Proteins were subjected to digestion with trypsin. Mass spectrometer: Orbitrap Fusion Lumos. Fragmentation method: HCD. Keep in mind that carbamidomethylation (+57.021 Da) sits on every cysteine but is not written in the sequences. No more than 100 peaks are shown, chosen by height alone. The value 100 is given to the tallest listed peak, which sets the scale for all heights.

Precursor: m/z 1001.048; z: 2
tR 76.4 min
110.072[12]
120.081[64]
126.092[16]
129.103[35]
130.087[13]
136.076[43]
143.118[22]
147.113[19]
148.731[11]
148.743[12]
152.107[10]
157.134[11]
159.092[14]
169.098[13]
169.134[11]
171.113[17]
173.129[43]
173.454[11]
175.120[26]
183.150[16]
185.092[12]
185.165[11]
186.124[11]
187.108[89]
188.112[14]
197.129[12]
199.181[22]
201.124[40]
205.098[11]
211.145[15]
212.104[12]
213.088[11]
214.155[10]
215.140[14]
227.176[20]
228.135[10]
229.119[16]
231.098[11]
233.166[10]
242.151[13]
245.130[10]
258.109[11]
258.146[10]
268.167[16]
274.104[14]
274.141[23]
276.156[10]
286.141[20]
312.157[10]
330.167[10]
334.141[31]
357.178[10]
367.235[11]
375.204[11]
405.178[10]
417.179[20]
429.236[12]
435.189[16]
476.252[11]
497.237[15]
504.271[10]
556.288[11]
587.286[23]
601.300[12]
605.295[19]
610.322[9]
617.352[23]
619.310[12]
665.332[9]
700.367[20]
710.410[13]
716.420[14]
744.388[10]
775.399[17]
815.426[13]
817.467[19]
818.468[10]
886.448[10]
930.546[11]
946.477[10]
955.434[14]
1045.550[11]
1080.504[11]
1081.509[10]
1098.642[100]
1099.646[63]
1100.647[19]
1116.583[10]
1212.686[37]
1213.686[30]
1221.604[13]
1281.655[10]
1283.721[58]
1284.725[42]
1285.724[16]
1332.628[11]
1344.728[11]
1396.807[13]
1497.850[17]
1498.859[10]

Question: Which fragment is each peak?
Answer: 147.11 y1, 276.16 y2, 504.27 y4, 617.35 y5, 716.42 y6, 817.47 y7, 930.55 y8, 1098.64 y10, 1212.69 y11, 1283.72 y12, 1396.81 y13, 171.11 b2, 375.20 b4, 605.30 b6, 129.10 y1-H2O, 130.09 y1-NH3, 258.15 y2-H2O, 587.29 b6-H2O, 700.37 b7-H2O, 143.12 a2, 334.14 FGE internal, 429.24 TVLD internal, 435.19 FGET internal, 120.08 F immonium, 818.47 y7 13C, 1099.65 y10 13C, 1100.65 y10 13C2, 1213.69 y11 13C, 1284.73 y12 13C, 1285.72 y12 13C2

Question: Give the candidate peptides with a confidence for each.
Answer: AVFGETIANPALTVLDIEK, probability 99%

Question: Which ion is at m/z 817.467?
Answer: The signal at m/z 817.467 corresponds to y7, namely the last 7 residues (TVLDIEK), charge 1+.

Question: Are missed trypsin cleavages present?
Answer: Missed sites: 0.

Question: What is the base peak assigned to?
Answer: m/z 1098.642 is labelled y10, which refers to the last 10 residues (PALTVLDIEK), charge 1+.

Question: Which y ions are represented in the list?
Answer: y1, y2, y4, y5, y6, y7, y8, y10, y11, y12 and y13.